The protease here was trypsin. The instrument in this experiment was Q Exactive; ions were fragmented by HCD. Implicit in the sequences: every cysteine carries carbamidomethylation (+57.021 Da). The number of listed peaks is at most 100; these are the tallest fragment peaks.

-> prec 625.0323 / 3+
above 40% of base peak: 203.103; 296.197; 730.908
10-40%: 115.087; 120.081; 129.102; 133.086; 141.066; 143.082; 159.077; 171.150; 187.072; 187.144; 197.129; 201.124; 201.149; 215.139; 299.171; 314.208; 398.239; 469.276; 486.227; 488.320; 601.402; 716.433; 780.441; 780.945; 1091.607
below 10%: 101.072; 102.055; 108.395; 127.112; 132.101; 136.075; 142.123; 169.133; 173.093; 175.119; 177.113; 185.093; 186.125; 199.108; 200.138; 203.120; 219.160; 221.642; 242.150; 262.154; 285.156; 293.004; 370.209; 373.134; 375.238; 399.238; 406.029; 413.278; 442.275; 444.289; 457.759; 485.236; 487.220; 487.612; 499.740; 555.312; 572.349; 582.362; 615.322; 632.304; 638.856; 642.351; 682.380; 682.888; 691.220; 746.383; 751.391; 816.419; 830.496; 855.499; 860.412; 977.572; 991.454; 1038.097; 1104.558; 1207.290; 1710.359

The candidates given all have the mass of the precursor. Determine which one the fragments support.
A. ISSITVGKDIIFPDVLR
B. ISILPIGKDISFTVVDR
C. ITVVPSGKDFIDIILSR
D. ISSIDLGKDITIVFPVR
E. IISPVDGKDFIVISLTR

C, which is ITVVPSGKDFIDIILSR.

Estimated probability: 99%
Annotation: 120.081 is immonium F, 175.119 is y(1), 187.144 is a(2), 197.129 is b(2)-H2O, 215.139 is b(2), 262.154 is y(2), 296.197 is b(3)-H2O, 314.208 is b(3), 370.209 is int. PSGK, 375.238 is y(3), 413.278 is b(4), 485.236 is int. PSGKD, 488.320 is y(4), 601.402 is y(5), 632.304 is int. PSGKDF, 638.856 is y(11)++, 682.380 is y(12)++, 682.888 is y(12)++ 13C, 716.433 is y(6), 730.908 is y(13)++, 780.441 is y(14)++, 780.945 is y(14)++ 13C, 1091.607 is y(9)